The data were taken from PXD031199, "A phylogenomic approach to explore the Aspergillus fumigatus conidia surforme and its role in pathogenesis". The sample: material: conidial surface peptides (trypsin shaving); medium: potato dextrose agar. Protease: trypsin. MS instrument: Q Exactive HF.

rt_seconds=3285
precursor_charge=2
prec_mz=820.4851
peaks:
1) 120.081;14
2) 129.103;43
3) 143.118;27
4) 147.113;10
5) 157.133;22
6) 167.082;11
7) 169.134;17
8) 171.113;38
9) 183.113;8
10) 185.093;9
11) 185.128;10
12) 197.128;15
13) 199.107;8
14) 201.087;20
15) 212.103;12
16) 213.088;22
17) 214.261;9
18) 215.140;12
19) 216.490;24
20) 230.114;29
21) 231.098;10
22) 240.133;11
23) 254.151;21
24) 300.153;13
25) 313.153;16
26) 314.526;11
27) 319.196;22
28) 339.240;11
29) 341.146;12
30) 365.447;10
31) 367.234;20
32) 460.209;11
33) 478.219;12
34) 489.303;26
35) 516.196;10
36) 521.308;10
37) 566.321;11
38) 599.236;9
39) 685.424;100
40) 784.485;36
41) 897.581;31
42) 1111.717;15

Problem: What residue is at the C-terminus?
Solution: Lysine, K.

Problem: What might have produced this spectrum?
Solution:
- VAETQTIIVPVGITAK (99%)

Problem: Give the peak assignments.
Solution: 129.103 y(1)-H2O, 143.118 a(2), 147.113 y(1), 169.134 internal VP-CO, 171.113 b(2), 197.128 internal VP, 201.087 internal AE, 212.103 internal TQ-H2O, 213.088 internal ET-H2O, 215.140 internal TI, 230.114 internal TQ, 231.098 internal ET, 254.151 internal PVG, 300.153 b(3), 319.196 y(3), 367.234 internal PVGI, 489.303 y(5), 685.424 y(7), 784.485 y(8), 897.581 y(9), 1111.717 y(11)